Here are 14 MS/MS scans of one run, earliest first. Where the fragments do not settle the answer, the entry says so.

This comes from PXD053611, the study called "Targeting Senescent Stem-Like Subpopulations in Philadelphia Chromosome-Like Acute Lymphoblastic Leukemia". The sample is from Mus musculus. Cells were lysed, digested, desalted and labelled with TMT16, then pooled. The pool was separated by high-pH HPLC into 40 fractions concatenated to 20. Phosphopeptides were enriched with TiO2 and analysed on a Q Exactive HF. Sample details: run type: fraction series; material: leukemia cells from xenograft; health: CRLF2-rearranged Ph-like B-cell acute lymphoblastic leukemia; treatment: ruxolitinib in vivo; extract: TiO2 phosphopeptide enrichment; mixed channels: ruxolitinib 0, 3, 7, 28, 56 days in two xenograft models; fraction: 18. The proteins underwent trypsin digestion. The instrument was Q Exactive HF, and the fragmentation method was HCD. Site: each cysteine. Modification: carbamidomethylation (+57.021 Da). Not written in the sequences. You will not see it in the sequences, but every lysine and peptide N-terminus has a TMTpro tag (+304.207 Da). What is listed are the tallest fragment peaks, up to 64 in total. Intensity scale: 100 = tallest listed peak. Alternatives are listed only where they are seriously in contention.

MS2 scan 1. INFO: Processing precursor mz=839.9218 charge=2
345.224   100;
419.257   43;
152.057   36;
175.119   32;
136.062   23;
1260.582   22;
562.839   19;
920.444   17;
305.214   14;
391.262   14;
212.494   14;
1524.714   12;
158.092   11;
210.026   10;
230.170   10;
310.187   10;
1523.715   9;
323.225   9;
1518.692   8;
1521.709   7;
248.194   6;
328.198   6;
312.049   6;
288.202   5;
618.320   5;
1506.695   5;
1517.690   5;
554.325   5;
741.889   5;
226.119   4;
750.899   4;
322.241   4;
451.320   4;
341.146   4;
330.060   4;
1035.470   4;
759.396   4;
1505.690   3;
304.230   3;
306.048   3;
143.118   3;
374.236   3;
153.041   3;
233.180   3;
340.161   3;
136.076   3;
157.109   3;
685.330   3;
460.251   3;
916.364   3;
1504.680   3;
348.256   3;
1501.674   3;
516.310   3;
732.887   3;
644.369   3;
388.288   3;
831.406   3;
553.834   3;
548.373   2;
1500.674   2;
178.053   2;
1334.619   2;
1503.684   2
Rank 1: NPQN[Deamidated]SSQSADGLR
Confidence: 99%
Calculated mass: 1677.8243 Da | Order not shown by the fragments: S5-Q7, S8-A9
Peak assignments:
175.12	y1
288.20	y2
345.22	y3
460.25	y4
618.32	y6
920.44	y9
1035.47	y10
1260.58	y12
419.26	b1
516.31	b2
644.37	b3
759.40	b4
1334.62	b10
157.11	y1-H2O
158.09	y1-NH3
328.20	y3-NH3
391.26	a1
831.41	p-NH3^2+
226.12	int. PQ
341.15	int. PQN[Deamidated]
305.21	tag ion

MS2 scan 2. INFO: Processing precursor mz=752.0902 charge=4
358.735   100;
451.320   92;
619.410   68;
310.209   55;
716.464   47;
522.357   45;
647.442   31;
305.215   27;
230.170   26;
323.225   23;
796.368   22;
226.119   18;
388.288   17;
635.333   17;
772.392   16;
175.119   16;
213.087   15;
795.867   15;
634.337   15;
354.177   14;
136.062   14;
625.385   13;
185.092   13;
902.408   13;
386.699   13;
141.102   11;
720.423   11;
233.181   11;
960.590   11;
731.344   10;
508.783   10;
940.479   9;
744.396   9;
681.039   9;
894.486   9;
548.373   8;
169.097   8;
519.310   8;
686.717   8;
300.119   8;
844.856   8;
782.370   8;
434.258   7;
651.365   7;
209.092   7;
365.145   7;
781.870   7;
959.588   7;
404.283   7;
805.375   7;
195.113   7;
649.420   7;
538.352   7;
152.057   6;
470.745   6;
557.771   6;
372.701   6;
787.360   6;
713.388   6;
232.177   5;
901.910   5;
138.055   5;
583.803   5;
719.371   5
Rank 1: RRQSS[Phospho]DSCS[Phospho]EEPDSTTPPAK via the M+2 peak
Confidence: 25%
Alternative assignments: RRQS[Phospho]SDS[Phospho]CSEEPDSTTPPAK via the M+2 peak 20%; RRQS[Phospho]SDSCS[Phospho]EEPDSTTPPAK via the M+2 peak 20%; RRQSS[Phospho]DS[Phospho]CSEEPDSTTPPAK via the M+2 peak 20%
Peak assignments, assuming the first:
451.32	y1
522.36	y2
619.41	y3
310.21	y3^2+
716.46	y4
358.74	y4^2+
557.77	b6^2+
508.78	b6-H3PO4^2+
844.86	b11-H3PO4^2+
141.10	int. PA-CO
169.10	int. PA
185.09	int. PD-CO
195.11	int. PP
213.09	int. PD
300.12	int. PDS
305.22	tag ion

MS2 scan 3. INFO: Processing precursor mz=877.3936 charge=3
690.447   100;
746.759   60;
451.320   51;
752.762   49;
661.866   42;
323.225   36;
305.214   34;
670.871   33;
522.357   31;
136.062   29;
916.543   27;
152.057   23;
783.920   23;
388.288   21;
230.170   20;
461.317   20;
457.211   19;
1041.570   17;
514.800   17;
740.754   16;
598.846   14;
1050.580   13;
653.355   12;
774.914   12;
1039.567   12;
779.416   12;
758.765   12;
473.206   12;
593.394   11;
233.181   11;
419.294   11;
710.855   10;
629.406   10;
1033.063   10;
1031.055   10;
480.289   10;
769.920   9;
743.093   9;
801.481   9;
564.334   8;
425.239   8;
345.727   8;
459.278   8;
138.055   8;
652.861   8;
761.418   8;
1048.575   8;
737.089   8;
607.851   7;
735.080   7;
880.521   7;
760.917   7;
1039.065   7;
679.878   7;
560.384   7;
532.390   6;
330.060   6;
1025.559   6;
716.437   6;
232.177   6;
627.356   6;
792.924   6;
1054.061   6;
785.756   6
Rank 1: RVS[Phospho]SSRS[Phospho]VS[Phospho]GS[Phospho]PEPAAK
Confidence: 30%
Alternative assignments: RVSS[Phospho]SRS[Phospho]VS[Phospho]GS[Phospho]PEPAAK 25%; RVSSS[Phospho]RS[Phospho]VS[Phospho]GS[Phospho]PEPAAK 25%
Peak assignments, assuming the first:
451.32	y1
522.36	y2
593.39	y3
690.45	y4
345.73	y4^2+
916.54	y6
461.32	b1
560.38	b2
801.48	y5-H2O
629.41	b3-H3PO4
716.44	b4-H3PO4
480.29	b6-H3PO4^2+
532.39	a2
305.21	tag ion

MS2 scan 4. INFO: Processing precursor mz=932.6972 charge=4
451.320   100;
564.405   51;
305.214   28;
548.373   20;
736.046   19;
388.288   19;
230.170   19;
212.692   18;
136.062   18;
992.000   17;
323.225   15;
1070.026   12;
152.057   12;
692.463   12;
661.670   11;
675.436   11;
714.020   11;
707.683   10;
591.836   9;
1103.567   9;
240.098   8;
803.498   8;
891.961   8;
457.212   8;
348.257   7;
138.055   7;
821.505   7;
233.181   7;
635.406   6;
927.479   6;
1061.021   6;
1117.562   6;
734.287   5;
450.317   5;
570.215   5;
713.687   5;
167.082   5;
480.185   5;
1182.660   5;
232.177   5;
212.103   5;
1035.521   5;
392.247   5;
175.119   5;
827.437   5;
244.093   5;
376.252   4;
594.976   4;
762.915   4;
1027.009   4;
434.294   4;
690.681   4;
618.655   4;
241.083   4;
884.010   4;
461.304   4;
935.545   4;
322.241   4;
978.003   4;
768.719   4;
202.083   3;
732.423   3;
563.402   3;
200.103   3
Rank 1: SKNEDRGEEEAESS[Phospho]ISS[Phospho]TSNEQLK via the M+1 peak
Confidence: 20%
Alternative assignments: SKNEDRGEEEAESS[Phospho]IS[Phospho]STSNEQLK via the M+1 peak 20%; SKNEDRGEEEAESS[Phospho]ISSTS[Phospho]NEQLK via the M+1 peak 20%; SKNEDRGEEEAESS[Phospho]ISST[Phospho]SNEQLK via the M+1 peak 10%
Peak assignments, assuming the first:
451.32	y1
564.41	y2
692.46	y3
821.51	y4
935.55	y5
392.25	b1
1182.66	b5
591.84	b5^2+
762.92	b8^2+
827.44	b9^2+
891.96	b10^2+
594.98	b10^3+
927.48	b11^2+
618.66	b11^3+
992.00	b12^2+
661.67	b12^3+
1035.52	b13^2+
690.68	b13^3+
434.29	y1-NH3
675.44	y3-NH3
803.50	y4-H2O
1027.01	b13-NH3^2+
1070.03	b14-H3PO4^2+
202.08	int. SN
244.09	int. NE
305.21	tag ion

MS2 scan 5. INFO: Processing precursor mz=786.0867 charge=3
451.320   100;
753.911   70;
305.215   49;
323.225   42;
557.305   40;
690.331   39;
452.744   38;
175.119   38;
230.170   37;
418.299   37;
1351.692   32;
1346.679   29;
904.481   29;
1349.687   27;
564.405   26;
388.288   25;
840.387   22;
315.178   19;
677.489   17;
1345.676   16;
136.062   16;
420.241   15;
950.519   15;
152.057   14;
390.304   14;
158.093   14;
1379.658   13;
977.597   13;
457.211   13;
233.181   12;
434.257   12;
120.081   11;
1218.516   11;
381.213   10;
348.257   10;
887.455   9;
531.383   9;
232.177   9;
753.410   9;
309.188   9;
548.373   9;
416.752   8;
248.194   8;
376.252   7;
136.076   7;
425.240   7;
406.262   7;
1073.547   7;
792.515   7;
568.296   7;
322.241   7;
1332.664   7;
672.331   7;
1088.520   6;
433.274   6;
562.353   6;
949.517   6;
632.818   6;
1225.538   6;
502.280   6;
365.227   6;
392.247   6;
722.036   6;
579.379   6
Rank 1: DRVNDVCTN[Deamidated]GQDLIK
Confidence: 99%
Calculated mass: 2355.2350 Da | Order not shown by the fragments: R2-D5, C7-T8, G10-Q11
Peak assignments:
451.32	y1
564.41	y2
677.49	y3
792.52	y4
977.60	y6
420.24	b1
904.48	b5
452.74	b5^2+
502.28	b6^2+
632.82	b8^2+
1379.66	b9
690.33	b9^2+
840.39	b12^2+
887.46	b5-NH3
392.25	a1
305.22	tag ion

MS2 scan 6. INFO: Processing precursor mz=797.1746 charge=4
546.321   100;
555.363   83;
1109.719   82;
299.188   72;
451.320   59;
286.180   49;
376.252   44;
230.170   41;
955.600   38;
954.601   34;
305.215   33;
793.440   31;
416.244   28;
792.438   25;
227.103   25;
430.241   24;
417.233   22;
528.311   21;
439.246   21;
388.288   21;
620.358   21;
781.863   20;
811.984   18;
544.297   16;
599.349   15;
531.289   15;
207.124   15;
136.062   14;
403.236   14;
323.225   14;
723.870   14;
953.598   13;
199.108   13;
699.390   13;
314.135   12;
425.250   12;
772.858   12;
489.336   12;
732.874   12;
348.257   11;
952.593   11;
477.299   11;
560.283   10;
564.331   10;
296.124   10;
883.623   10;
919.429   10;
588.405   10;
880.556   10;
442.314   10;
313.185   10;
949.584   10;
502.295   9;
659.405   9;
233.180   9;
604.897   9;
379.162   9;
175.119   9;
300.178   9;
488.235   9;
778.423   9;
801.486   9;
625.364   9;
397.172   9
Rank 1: ATS[Phospho]PPHLDGTSNPESTVPEKK via the M+1 peak
Confidence: 90%
Calculated mass: 3183.6635 Da | Order not shown by the fragments: S3-H6, L7-N12, P13-T16, P18-E19
Peak assignments:
451.32	y1
883.62	y2
442.31	y2^2+
1109.72	y4
555.36	y4^2+
604.90	y5^2+
811.98	y9^2+
376.25	b1
477.30	b2
488.24	b6^2+
781.86	b12^2+
546.32	b3-H3PO4
439.25	b6-H3PO4^2+
732.87	b12-H3PO4^2+
772.86	b12-H2O^2+
348.26	a1
296.12	int. PES-H2O
314.14	int. PES
560.28	int. PPHLD
659.41	int. PEK
305.22	tag ion

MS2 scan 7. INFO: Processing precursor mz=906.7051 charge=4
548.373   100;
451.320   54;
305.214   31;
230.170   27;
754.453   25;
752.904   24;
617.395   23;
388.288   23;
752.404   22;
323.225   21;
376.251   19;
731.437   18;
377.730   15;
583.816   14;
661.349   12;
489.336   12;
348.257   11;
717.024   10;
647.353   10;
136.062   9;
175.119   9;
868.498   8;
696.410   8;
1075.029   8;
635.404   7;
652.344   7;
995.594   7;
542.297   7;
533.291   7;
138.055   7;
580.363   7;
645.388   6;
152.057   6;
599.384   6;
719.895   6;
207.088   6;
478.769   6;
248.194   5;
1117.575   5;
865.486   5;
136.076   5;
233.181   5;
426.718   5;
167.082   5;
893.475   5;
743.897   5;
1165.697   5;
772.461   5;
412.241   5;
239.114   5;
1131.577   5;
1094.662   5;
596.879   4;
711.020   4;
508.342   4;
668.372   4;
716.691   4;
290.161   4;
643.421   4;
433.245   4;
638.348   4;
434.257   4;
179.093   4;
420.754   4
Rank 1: AIQNHS[Phospho]QTHLSPTTCQGIAVLQHS[Phospho]PK via the M+2 peak
Confidence: 65%
Alternative assignments: AIQNHSQTHLS[Phospho]PTTCQGIAVLQHS[Phospho]PK via the M+2 peak 20%; AIQNHSQT[Phospho]HLSPTTCQGIAVLQHS[Phospho]PK via the M+2 peak 15%
Peak assignments, assuming the first:
451.32	y1
548.37	y2
426.72	y4^2+
376.25	b1
489.34	b2
617.40	b3
731.44	b4
868.50	b5
754.45	y4-H3PO4
377.73	y4-H3PO4^2+
995.59	y6-H3PO4
1094.66	y7-H3PO4
1165.70	y8-H3PO4
599.38	b3-H2O
533.29	b7-H3PO4^2+
583.82	b8-H3PO4^2+
652.34	b9-H3PO4^2+
752.40	b11-H3PO4^2+
348.26	a1
239.11	int. TH
305.21	tag ion
752.90	b11-H3PO4^2+ M+1

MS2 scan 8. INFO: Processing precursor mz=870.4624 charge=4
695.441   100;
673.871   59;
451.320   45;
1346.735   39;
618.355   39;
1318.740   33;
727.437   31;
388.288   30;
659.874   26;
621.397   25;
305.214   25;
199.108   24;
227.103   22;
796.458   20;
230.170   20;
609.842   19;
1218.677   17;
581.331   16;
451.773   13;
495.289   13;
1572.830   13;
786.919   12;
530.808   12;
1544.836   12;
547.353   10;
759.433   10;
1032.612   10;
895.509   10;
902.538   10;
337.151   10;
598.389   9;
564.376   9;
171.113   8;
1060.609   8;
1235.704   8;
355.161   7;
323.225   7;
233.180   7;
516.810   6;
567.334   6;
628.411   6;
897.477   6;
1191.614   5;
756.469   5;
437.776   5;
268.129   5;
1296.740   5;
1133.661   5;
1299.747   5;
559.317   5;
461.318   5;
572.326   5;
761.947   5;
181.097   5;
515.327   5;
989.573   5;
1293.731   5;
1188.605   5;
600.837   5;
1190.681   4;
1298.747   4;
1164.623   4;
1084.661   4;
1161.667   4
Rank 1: RALQESATGQPEPTSS[Phospho]PDNKPFK via the M+1 peak
Confidence: 90%
Calculated mass: 3476.8122 Da | Order not shown by the fragments: A2-L3, Q4-E5, P11-E12, P13-S16, P17-D18
Peak assignments:
451.32	y1
598.39	y2
695.44	y3
564.38	y4^2+
621.40	y5^2+
727.44	y7^2+
461.32	b1
323.23	b3^2+
902.54	b5
451.77	b5^2+
989.57	b6
495.29	b6^2+
1060.61	b7
530.81	b7^2+
581.33	b8^2+
1218.68	b9
609.84	b9^2+
1346.74	b10
673.87	b10^2+
1572.83	b12
786.92	b12^2+
761.95	y8-H3PO4^2+
515.33	b2-NH3
628.41	b3-NH3
756.47	b4-NH3
572.33	b8-H2O^2+
600.84	b9-H2O^2+
1032.61	a7
1190.68	a9
1318.74	a10
1544.84	a12
171.11	int. PT-CO
181.10	int. PT-H2O
199.11	int. PT
227.10	int. PE
337.15	int. QPE-H2O
355.16	int. QPE
547.35	int. NK
759.43	int. PDNK
305.21	tag ion

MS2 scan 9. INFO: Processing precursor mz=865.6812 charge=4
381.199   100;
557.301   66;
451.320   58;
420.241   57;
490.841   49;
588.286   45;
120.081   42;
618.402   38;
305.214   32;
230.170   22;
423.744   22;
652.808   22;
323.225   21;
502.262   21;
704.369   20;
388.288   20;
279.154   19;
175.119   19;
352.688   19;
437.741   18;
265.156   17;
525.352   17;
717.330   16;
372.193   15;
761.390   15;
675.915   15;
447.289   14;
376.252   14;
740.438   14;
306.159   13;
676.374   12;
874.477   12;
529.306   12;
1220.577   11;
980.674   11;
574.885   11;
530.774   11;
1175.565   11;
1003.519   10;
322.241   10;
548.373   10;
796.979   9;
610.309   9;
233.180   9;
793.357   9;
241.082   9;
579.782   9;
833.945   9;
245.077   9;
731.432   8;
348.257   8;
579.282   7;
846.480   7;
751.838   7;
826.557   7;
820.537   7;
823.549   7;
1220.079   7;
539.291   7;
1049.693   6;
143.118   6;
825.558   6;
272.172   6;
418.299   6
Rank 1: DHFGLEGDEESTM[Oxidation]LEDSVS[Phospho]PKK via the M+1 peak
Confidence: 95%
Calculated mass: 3457.6782 Da | Order not shown by the fragments: S11-S19, P20-K21
Peak assignments:
451.32	y1
980.67	y3
490.84	y3^2+
420.24	b1
557.30	b2
279.15	b2^2+
704.37	b3
352.69	b3^2+
761.39	b4
381.20	b4^2+
874.48	b5
437.74	b5^2+
1003.52	b6
502.26	b6^2+
530.77	b7^2+
1175.57	b8
588.29	b8^2+
652.81	b9^2+
717.33	b10^2+
1049.69	y4-H3PO4
525.35	y4-H3PO4^2+
574.89	y5-H3PO4^2+
618.40	y6-H3PO4^2+
675.92	y7-H3PO4^2+
740.44	y8-H3PO4^2+
796.98	y9-H3PO4^2+
1220.08	y16-NH3^2+
539.29	b2-H2O
372.19	b4-H2O^2+
579.28	b8-H2O^2+
751.84	b11-H2O^2+
529.31	a2
676.37	a3
846.48	a5
245.08	int. DE
120.08	immonium F
305.21	tag ion
579.78	b8-H2O^2+ M+1
1220.58	y16-NH3^2+ M+1

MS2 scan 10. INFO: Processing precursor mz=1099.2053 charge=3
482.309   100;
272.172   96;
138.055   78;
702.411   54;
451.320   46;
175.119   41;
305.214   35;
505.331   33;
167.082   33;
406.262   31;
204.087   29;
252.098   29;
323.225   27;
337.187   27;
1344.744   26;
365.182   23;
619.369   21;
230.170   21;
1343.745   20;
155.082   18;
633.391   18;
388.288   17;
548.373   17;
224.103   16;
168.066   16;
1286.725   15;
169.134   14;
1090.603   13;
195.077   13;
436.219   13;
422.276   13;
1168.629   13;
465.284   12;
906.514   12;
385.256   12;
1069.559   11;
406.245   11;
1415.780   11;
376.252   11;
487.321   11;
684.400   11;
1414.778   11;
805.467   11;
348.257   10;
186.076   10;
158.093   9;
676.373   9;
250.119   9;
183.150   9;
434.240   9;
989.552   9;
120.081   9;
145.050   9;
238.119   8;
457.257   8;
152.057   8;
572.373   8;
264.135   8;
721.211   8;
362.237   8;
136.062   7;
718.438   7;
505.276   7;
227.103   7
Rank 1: TVQS[Phospho]PNSSVPS[Phospho]PGLAGPVTM[Oxidation]TSVHPPIR via the M+2 peak
Confidence: 35%
Alternative assignments: TVQS[Phospho]PNSS[Phospho]VPSPGLAGPVTM[Oxidation]TSVHPPIR via the M+2 peak 15%; TVQS[Phospho]PNS[Phospho]SVPSP[Oxidation]GLAGPVTMTSVHPPIR via the M+2 peak 15%; TVQS[Phospho]PNS[Phospho]SVPSPGLAGPVTM[Oxidation]TSVHPPIR via the M+2 peak 15%
Peak assignments, assuming the first:
175.12	y1
385.26	y3
482.31	y4
619.37	y5
718.44	y6
805.47	y7
906.51	y8
406.26	b1
505.33	b2
633.39	b3
158.09	y1-NH3
465.28	y4-NH3
989.55	y9-CH4SO
1090.60	y10-CH4SO
1286.73	y12-CH4SO
1343.75	y13-CH4SO
1414.78	y14-CH4SO
487.32	b2-H2O
702.41	b4-H3PO4
305.21	tag ion
1344.74	y13-CH4SO M+1
1415.78	y14-CH4SO M+1

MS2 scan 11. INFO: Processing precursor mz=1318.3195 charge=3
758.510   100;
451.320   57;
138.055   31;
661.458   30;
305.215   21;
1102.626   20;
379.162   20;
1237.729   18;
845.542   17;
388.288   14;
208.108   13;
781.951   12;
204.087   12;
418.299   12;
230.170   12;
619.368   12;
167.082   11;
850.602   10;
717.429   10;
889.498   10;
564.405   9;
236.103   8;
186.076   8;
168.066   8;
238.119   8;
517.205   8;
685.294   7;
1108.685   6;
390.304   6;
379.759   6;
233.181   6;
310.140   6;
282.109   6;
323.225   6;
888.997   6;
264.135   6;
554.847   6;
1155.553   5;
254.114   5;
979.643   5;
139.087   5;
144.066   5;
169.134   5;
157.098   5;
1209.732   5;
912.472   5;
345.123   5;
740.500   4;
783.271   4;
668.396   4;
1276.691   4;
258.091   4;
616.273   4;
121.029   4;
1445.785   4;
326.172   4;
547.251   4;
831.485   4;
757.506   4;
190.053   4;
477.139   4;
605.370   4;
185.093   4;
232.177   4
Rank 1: IKEEEPVEVDSS[Phospho]PPDS[Phospho]PASSPCSPPLK via the M+2 peak
Confidence: 55%
Alternative assignments: IKEEEPVEVDS[Phospho]SPPDS[Phospho]PASSPCSPPLK via the M+2 peak 15%; IKEEEPVEVDS[Phospho]S[Phospho]PPDSPASSPCSPPLK via the M+2 peak 10%; IKEEEPVEVDSS[Phospho]PPDSPASS[Phospho]PCSPPLK via the M+2 peak 5%
Peak assignments, assuming the first:
451.32	y1
564.41	y2
661.46	y3
758.51	y4
379.76	y4^2+
845.54	y5
1102.63	y7
1276.69	y9
418.30	b1
850.60	b2
979.64	b3
1108.69	b4
554.85	b4^2+
1237.73	b5
619.37	b5^2+
717.43	b7^2+
781.95	b8^2+
831.49	b9^2+
889.00	b10^2+
740.50	y4-H2O
390.30	a1
1209.73	a5
157.10	int. SP-CO
167.08	int. SP-H2O
185.09	int. SP
258.09	int. PC
310.14	int. PPD
326.17	int. EPV
345.12	int. SPC
477.14	int. S[Phospho]PPD
305.22	tag ion
889.50	b10^2+ M+1

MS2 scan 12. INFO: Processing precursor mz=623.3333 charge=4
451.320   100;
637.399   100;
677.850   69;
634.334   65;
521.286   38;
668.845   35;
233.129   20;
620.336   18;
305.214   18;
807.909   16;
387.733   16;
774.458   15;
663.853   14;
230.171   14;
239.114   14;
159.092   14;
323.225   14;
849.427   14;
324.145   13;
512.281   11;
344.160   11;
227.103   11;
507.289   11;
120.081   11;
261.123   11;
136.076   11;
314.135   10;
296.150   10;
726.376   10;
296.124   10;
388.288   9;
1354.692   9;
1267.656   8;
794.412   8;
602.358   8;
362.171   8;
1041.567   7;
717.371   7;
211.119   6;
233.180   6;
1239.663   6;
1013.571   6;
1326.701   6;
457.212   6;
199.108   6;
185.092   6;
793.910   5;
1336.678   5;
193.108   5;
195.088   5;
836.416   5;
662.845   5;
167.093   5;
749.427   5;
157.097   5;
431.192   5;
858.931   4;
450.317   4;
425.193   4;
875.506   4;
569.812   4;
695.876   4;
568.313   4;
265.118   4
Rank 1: RTGFSTSPESPYTHWK via the M+1 peak
Confidence: 99%
Calculated mass: 2488.2996 Da | Order not shown by the fragments: R1-S7
Peak assignments:
451.32	y1
637.40	y2
774.46	y3
387.73	y3^2+
875.51	y4
568.31	y6^2+
1041.57	b7
521.29	b7^2+
569.81	b8^2+
1267.66	b9
634.33	b9^2+
1354.69	b10
677.85	b10^2+
726.38	b11^2+
807.91	b12^2+
602.36	b3-NH3
749.43	b4-NH3
512.28	b7-H2O^2+
1336.68	b10-H2O
668.85	b10-H2O^2+
717.37	b11-H2O^2+
849.43	b13-H2O^2+
1013.57	a7
1239.66	a9
1326.70	a10
157.10	int. SP-CO
185.09	int. SP
199.11	int. PE-CO
211.12	int. TH-CO
227.10	int. PE
233.13	int. PY-CO
239.11	int. TH
261.12	int. PY
265.12	int. YT
296.12	int. SPE-H2O
296.15	int. HW-CO
314.14	int. SPE
324.15	int. HW
344.16	int. PYT-H2O
362.17	int. PYT
425.19	int. THW
120.08	immonium F
136.08	immonium Y
159.09	immonium W
305.21	tag ion

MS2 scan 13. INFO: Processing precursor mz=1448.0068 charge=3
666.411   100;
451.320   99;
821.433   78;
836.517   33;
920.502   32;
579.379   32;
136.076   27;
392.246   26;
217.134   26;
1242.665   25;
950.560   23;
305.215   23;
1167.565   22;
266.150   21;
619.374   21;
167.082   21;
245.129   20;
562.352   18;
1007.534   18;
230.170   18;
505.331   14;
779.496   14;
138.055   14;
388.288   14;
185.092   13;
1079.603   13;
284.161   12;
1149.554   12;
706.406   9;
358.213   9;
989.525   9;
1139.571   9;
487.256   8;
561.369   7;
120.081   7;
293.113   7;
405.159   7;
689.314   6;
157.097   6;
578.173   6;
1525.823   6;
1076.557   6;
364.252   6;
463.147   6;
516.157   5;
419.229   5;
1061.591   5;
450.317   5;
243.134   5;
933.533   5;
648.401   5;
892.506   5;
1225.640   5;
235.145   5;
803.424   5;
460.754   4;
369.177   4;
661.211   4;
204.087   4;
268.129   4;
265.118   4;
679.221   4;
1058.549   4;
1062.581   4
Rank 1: SLNSDVSCPFLESDLAYSDDDT[Phospho]PSVYENGLSQK via the M+1 peak
Confidence: 45%
Alternative assignments: SLNSDVSCPFLES[Phospho]DLAYSDDDTPSVYENGLSQK via the M+1 peak 25%; SLNSDVSCPFLESDLAYS[Phospho]DDDTPSVYENGLSQK via the M+1 peak 25%
Peak assignments, assuming the first:
451.32	y1
579.38	y2
666.41	y3
779.50	y4
836.52	y5
950.56	y6
1079.60	y7
1242.67	y8
1525.82	y11
392.25	b1
505.33	b2
619.37	b3
706.41	b4
821.43	b5
920.50	b6
1007.53	b7
1167.57	b8
561.37	y2-H2O
562.35	y2-NH3
648.40	y3-H2O
933.53	y6-NH3
1061.59	y7-H2O
1062.58	y7-NH3
1225.64	y8-NH3
803.42	b5-H2O
989.53	b7-H2O
1149.55	b8-H2O
364.25	a1
892.51	a6
1139.57	a8
157.10	int. PS-CO
167.08	int. PS-H2O
185.09	int. PS
217.13	int. PF-CO
243.13	int. LE
245.13	int. PF
265.12	int. YE-CO
266.15	int. PSV-H2O
284.16	int. PSV
293.11	int. YE
358.21	int. PFL
405.16	int. CPF
487.26	int. PFLE
689.31	int. PFLESD
120.08	immonium F
136.08	immonium Y
305.22	tag ion

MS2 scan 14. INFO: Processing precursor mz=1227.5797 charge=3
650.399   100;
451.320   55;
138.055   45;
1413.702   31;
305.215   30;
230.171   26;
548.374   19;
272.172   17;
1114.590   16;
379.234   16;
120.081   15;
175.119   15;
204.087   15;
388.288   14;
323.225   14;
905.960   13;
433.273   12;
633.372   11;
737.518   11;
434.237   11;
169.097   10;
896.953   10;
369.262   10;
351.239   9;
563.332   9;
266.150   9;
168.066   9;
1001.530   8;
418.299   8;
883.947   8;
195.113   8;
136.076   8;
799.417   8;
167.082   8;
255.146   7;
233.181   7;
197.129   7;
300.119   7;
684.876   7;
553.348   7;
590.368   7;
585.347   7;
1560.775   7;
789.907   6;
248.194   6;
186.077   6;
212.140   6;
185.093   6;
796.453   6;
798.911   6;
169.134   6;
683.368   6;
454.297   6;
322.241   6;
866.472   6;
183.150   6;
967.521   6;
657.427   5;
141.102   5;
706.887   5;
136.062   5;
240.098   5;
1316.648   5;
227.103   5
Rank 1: KTS[Phospho]FDQDS[Phospho]DVDIFPSDFTSEPPALPR via the M+1 peak
Confidence: 75%
Alternative assignments: KT[Phospho]SFDQDS[Phospho]DVDIFPSDFTSEPPALPR via the M+1 peak 20%
Peak assignments, assuming the first:
175.12	y1
272.17	y2
553.35	y5
650.40	y6
866.47	y8
967.52	y9
1114.59	y10
1316.65	y12
1413.70	y13
1560.78	y14
737.52	b1
369.26	b1^2+
255.15	y2-NH3
633.37	y6-NH3
454.30	b3-H3PO4^2+
585.35	b5-H3PO4^2+
706.89	b7-H3PO4^2+
266.15	int. PPA
300.12	int. PSD
379.23	int. PPAL
120.08	immonium F
305.22	tag ion